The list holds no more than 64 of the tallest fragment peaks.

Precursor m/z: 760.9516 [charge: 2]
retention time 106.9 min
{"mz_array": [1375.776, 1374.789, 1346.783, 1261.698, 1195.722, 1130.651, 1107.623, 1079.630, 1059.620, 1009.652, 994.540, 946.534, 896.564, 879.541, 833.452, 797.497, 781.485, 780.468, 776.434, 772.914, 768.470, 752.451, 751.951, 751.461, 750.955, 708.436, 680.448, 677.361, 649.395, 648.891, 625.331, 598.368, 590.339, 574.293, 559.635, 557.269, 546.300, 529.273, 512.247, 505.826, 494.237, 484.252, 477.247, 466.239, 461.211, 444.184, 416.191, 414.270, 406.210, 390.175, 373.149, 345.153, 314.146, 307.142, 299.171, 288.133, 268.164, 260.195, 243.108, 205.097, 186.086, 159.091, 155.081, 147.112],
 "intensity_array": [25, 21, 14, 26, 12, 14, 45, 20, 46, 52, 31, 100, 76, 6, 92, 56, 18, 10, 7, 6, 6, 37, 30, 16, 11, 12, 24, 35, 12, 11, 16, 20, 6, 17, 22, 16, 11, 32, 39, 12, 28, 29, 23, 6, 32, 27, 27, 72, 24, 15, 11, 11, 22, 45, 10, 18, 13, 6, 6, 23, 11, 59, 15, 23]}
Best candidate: (pyro)-QLTWLVNRLPGLK 0.99
Formula: C72H117N19O17 | Theoretical neutral mass: 1519.8875 Da | Share of listed intensity explained: 45% | Organism: Homo sapiens | Order taken from the database: Q1-L2, N7-R8, P10-G11
Marked peaks: 147.112 y1 | 155.081 int PG | 159.091 imm. W | 260.195 y2 | 268.164 int LPG | 288.133 int TW | 414.270 y4 | 484.252 a4 | 494.237 b4-H2O | 512.247 b4 | 598.368 y10++ | 625.331 b5 | 648.891 y11++ | 649.395 y11++ iso1 | 780.468 y7-NH3 | 797.497 y7 | 879.541 y8-NH3 | 896.564 y8 | 994.540 b8 | 1009.652 y9 | 1079.630 a9 | 1107.623 b9 | 1195.722 y10 | 1261.698 b11 | 1346.783 a12 | 1374.789 b12

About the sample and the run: The sample under study is from Homo sapiens. Experimental condition: strain: NB4; material: cells; medium: RPMI-1640; method: label-free nanoLC-MS/MS, Q Exactive, Top10 HCD. Digestion was done with trypsin. Acquired with HCD fragmentation.